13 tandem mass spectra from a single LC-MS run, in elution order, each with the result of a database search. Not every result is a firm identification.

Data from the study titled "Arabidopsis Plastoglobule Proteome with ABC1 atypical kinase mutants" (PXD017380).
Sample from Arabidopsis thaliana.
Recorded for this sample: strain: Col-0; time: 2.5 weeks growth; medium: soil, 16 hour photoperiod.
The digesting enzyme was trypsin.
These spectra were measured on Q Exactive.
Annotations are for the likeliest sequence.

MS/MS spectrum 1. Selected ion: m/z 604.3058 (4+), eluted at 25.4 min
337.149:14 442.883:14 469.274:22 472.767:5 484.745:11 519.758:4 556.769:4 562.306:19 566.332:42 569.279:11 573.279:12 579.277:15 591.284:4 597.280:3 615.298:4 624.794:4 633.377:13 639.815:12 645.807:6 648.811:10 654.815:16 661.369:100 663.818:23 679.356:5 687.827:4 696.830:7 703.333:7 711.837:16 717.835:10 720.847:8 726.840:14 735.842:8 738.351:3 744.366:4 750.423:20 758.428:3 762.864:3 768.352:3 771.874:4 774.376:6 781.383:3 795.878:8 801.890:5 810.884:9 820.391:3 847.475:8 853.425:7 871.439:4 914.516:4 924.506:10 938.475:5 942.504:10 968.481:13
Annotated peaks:
| m/z | ion |
|---|---|
| 469.274 | y4 |
| 566.332 | y5 +P |
| 750.423 | y7 +PS |
| 847.475 | y8 +P |
| 472.767 | y9 2+ +P |
| 679.356 | y20 3+ |
| 703.333 | b6 |
| 556.769 | b10 2+ |
| 648.811 | b12 2+ +PS |
| 735.842 | b14 2+ +SS |
| 639.815 | b12-H2O 2+ |
| 726.840 | b14-H2O 2+ |
Best hit: EPQKPVPPSQPSSSPPPSPPPQK with an aluminium ion in place of three protons (+23.958 Da); the site is not settled, 40%

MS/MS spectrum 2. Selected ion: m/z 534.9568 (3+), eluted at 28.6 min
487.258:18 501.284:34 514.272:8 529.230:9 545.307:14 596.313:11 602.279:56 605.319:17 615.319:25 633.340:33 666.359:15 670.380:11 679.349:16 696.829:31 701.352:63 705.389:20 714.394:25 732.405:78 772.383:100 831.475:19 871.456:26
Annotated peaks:
| m/z | ion |
|---|---|
| 487.258 | y4 |
| 602.279 | y5 +D |
| 701.352 | y6 +V |
| 772.383 | y7 +A |
| 871.456 | y8 +V |
| 633.340 | b6 |
| 732.405 | b7 +V |
| 831.475 | b8 +V |
| 501.284 | b10 2+ +AV |
| 615.319 | b6-H2O |
| 714.394 | b7-H2O |
Best hit: FKNVGSVVAVDQDPK, 90%
Formula: C71H115N19O23
Precursor error: +4.5 ppm

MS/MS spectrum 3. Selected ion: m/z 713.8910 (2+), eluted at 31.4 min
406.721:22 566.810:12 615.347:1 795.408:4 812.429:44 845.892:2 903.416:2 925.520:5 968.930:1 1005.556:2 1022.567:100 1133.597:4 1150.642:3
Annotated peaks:
| m/z | ion |
|---|---|
| 812.429 | y8 |
| 406.721 | y8 2+ |
| 925.520 | y9 +L |
| 1022.567 | y10 +P |
| 1150.642 | y11 +Q |
| 615.347 | b5 |
| 795.408 | y8-NH3 |
| 1005.556 | y10-NH3 |
| 1133.597 | y11-NH3 |
| 566.810 | y11-H2O 2+ |
Best hit: YLQPLPPTEAAAR, 90%
Formula: C65H103N17O19
Precursor error: +4.1 ppm

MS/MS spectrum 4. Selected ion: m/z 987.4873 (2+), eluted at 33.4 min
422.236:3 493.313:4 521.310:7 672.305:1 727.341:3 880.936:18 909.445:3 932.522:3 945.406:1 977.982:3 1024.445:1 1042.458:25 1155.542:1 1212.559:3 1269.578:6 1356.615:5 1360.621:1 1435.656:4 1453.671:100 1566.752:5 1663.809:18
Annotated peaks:
| m/z | ion |
|---|---|
| 672.305 | y6 |
| 945.406 | y9 +GTD |
| 1042.458 | y10 +P |
| 1155.542 | y11 +L |
| 1212.559 | y12 +G |
| 1269.578 | y13 +G |
| 1356.615 | y14 +S |
| 1453.671 | y15 +P |
| 727.341 | y15 2+ |
| 1566.752 | y16 +L |
| 1663.809 | y17 +P |
| 880.936 | y18 2+ +P |
| 909.445 | y19 2+ +G |
| 521.310 | b6 |
| 932.522 | b11 |
| 1024.445 | y10-H2O |
| 1435.656 | y15-H2O |
| 493.313 | a6 |
Best hit: VGGPPLPSGGLPGTDNSD(-18.01)QAR, 60%; VGGPPLPSGGLPGTDNS(-18.01)DQAR, 20%; VGGPPLPSGGLPGTD(-18.01)NSDQAR, 10%
The peaks do not settle the modification site.

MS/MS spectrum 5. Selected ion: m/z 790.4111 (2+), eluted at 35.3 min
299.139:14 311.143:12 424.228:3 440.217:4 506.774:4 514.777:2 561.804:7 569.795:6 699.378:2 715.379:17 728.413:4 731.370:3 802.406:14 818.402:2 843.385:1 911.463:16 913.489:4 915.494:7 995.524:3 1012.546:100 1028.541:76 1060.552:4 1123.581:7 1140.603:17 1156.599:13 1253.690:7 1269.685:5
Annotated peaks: nothing assigned
Best hit: unknown

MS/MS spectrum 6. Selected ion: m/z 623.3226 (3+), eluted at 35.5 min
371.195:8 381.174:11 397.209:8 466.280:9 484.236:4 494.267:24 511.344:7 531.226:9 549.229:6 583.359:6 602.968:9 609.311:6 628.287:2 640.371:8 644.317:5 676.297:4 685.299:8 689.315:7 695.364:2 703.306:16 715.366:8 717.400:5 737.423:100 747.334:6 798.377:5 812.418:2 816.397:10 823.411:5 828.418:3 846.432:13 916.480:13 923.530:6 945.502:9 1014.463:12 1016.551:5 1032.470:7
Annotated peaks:
| m/z | ion |
|---|---|
| 640.371 | y6 |
| 737.423 | y7 +P |
| 923.530 | y9 +SV |
| 549.229 | b6 |
| 703.306 | b8 +PG |
| 816.397 | b9 +I |
| 1032.470 | b11 +ES |
| 695.364 | y14-NH3 2+ |
| 531.226 | b6-H2O |
| 628.287 | b7-H2O |
| 685.299 | b8-H2O |
| 798.377 | b9-H2O |
| 1014.463 | b11-H2O |
| 397.209 | internal-PGIE |
| 494.267 | internal-PGPEL |
Best hit: GLM(+15.99)SGSPGIESVPGPELPK, 85%
Formula: C81H134N20O28S
Precursor error: +3.3 ppm

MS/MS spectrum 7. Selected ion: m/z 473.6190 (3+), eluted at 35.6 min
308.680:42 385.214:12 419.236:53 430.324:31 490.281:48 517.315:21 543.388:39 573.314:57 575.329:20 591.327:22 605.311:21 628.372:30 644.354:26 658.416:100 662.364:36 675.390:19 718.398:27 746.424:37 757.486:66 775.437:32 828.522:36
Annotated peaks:
| m/z | ion |
|---|---|
| 543.388 | y5 |
| 658.416 | y6 +D |
| 757.486 | y7 +V |
| 828.522 | y8 +A |
| 490.281 | b5 |
| 591.327 | b6 +T |
| 662.364 | b7 +A |
| 573.314 | b6-H2O |
| 644.354 | b7-H2O |
Best hit: HAPIATAVDIGILK, 90%
Formula: C65H111N17O18
Precursor error: +4.1 ppm

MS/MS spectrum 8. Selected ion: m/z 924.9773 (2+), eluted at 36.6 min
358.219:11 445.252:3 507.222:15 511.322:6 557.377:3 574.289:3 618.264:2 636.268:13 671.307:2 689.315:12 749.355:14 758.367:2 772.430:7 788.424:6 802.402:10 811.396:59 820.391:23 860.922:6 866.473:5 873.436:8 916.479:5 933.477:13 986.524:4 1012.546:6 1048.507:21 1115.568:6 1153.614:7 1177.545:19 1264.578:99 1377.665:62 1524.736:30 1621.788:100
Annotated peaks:
| m/z | ion |
|---|---|
| 507.222 | y4 |
| 636.268 | y5 +E |
| 749.355 | y6 +L |
| 820.391 | y7 +A |
| 933.477 | y8 +I |
| 1048.507 | y9 +D |
| 1177.545 | y10 +E |
| 1264.578 | y11 +S |
| 1377.665 | y12 +I |
| 1524.736 | y13 +F |
| 1621.788 | y14 +P |
| 811.396 | y14 2+ |
| 916.479 | b8 |
| 618.264 | y5-H2O |
| 1012.546 | b9-NH3 |
| 574.289 | internal-PFISE |
| 689.315 | internal-PFISED |
Best hit: KVPFISEDIALEC(+57.02)E(+14.02)GK, 80%; KVPFISEDIALE(+14.02)C(+57.02)EGK, 5%
The peaks do not settle the modification site.

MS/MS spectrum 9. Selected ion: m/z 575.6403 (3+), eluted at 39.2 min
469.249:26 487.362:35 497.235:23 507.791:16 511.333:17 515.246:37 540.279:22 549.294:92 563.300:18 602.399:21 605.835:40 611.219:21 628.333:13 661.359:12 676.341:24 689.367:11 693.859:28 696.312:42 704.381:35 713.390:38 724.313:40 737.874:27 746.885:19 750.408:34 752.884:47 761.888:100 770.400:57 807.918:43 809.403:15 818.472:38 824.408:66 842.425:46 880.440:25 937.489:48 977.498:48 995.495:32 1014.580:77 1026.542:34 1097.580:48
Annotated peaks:
| m/z | ion |
|---|---|
| 487.362 | y4 |
| 602.399 | y5 +D |
| 842.425 | y7 +SE(+23.96) |
| 1026.542 | y9 +AL |
| 1097.580 | y10 +A |
| 549.294 | y10 2+ |
| 605.835 | y11 2+ +I |
| 713.390 | y13 2+ +SQ |
| 515.246 | b5 |
| 628.333 | b6 +I |
| 770.400 | b8 +AA |
| 824.408 | y7-H2O |
| 937.489 | y8-H2O |
| 469.249 | y8-H2O 2+ |
| 661.359 | y12-NH3 2+ |
| 704.381 | y13-H2O 2+ |
| 761.888 | y14-H2O 2+ |
| 497.235 | b5-H2O |
Best hit: ALDSQIAALSEDIVKK and an aluminium ion in place of three protons (+23.958 Da), position not fixed by the fragments, 90%

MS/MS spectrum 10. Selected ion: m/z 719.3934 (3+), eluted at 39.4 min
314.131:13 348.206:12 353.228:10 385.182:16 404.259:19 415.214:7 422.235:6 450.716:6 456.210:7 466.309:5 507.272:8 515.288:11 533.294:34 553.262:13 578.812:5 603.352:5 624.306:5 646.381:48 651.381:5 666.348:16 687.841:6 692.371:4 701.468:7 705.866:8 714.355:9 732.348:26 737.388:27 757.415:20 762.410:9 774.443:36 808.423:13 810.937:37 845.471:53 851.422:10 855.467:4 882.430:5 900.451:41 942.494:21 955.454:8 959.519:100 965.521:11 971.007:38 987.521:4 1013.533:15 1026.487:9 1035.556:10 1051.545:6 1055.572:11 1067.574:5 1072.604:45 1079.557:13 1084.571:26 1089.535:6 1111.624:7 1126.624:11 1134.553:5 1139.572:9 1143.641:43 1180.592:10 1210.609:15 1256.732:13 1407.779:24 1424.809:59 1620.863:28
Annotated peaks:
| m/z | ion |
|---|---|
| 533.294 | y4 |
| 646.381 | y5 +I |
| 774.443 | y6 +Q |
| 845.471 | y7 +A |
| 959.519 | y8 +N |
| 1072.604 | y9 +L |
| 1143.641 | y10 +A |
| 1256.732 | y11 +L |
| 1424.809 | y13 +PA |
| 900.451 | b9 |
| 1013.533 | b10 +L |
| 1084.571 | b11 +A |
| 515.288 | y4-H2O |
| 757.415 | y6-NH3 |
| 942.494 | y8-NH3 |
| 1055.572 | y9-NH3 |
| 1126.624 | y10-NH3 |
| 1407.779 | y13-NH3 |
| 714.355 | b7-H2O |
| 882.430 | b9-H2O |
| 553.262 | internal-PESAPA |
Best hit: LYAPESAPALALNAQIEK(+27.99)TK, 40%

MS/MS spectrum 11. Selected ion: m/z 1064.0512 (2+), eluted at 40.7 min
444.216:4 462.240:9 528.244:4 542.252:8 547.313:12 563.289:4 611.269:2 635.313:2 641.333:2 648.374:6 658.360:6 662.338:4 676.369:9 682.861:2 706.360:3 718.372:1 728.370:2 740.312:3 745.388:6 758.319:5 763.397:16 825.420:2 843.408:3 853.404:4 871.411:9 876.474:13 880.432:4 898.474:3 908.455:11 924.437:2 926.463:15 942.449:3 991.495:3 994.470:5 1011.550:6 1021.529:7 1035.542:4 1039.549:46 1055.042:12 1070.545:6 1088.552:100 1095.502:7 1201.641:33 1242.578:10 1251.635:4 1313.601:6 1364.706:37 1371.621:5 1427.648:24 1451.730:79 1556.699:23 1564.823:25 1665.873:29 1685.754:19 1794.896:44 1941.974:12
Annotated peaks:
| m/z | ion |
|---|---|
| 547.313 | y5 |
| 662.338 | y6 +D |
| 876.474 | y8 +LT |
| 991.495 | y9 +D |
| 1088.552 | y10 +P |
| 1201.641 | y11 +L |
| 1451.730 | y13 +SY |
| 1564.823 | y14 +L |
| 1665.873 | y15 +T |
| 1794.896 | y16 +E |
| 1941.974 | y17 +F |
| 462.240 | b3 +(+57.02)-KFE |
| 563.289 | b4 +T |
| 676.369 | b5 +L |
| 763.397 | b6 +S |
| 926.463 | b7 +Y |
| 1039.549 | b8 +L |
| 1251.635 | b10 +PD |
| 1364.706 | b11 +L |
| 682.861 | b11 2+ |
| 1070.545 | y10-H2O |
| 444.216 | b3-H2O |
| 658.360 | b5-H2O |
| 745.388 | b6-H2O |
| 908.455 | b7-H2O |
| 1021.529 | b8-H2O |
| 825.420 | b14-H2O 2+ |
| 648.374 | a5 |
| 898.474 | a7 |
| 1011.550 | a8 |
| 1055.042 | parent-H2O 2+ |
| 542.252 | internal-PDLTD |
Best hit: (+57.02)-KFETLSYLPDLTDSELAK, 55%; K(+57.02)FETLSYLPDLTDSELAK, 35%
The peaks do not settle the modification site.

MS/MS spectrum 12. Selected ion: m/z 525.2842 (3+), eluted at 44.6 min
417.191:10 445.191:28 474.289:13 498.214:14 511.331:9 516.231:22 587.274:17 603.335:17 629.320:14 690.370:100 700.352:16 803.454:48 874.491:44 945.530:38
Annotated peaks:
| m/z | ion |
|---|---|
| 474.289 | y4 |
| 603.335 | y5 +E |
| 690.370 | y6 +S |
| 803.454 | y7 +L |
| 874.491 | y8 +A |
| 945.530 | y9 +A |
| 516.231 | b5 |
| 629.320 | b6 +I |
| 700.352 | b7 +A |
| 498.214 | b5-H2O |
Best hit: ALDSQ(+0.98)IAALSEDIVK, 90%
Formula: C68H116N16O26
Precursor error: +3.9 ppm

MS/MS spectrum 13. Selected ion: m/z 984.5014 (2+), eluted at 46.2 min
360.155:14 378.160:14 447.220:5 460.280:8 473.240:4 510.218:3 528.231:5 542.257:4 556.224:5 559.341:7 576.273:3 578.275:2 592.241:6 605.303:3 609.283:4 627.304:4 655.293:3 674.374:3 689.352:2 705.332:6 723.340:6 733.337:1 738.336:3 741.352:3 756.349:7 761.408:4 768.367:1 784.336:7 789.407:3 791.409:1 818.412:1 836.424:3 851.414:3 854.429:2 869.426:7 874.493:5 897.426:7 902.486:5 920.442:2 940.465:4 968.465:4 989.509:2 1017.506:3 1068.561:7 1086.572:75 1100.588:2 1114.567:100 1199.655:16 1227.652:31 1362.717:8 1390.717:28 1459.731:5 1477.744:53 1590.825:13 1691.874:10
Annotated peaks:
| m/z | ion |
|---|---|
| 460.280 | y4 |
| 559.341 | y5 +V |
| 674.374 | y6 +D |
| 789.407 | y7 +S(+27.99) |
| 902.486 | y8 +L |
| 1017.506 | y9 +D |
| 1114.567 | y10 +P |
| 1227.652 | y11 +L |
| 1390.717 | y12 +Y |
| 1477.744 | y13 +S |
| 1590.825 | y14 +L |
| 1691.874 | y15 +T |
| 378.160 | b3 +FET |
| 578.275 | b5 +LS |
| 741.352 | b6 +Y |
| 854.429 | b7 +L |
| 1459.731 | y13-H2O |
| 360.155 | b3-H2O |
| 473.240 | b4-H2O |
| 723.340 | b6-H2O |
| 836.424 | b7-H2O |
| 556.224 | internal-PDLS(+27.99)D |
| 655.293 | internal-PDLS(+27.99)DV |
Best hit: FETLSYLPDLS(+27.99)DVELAK, 75%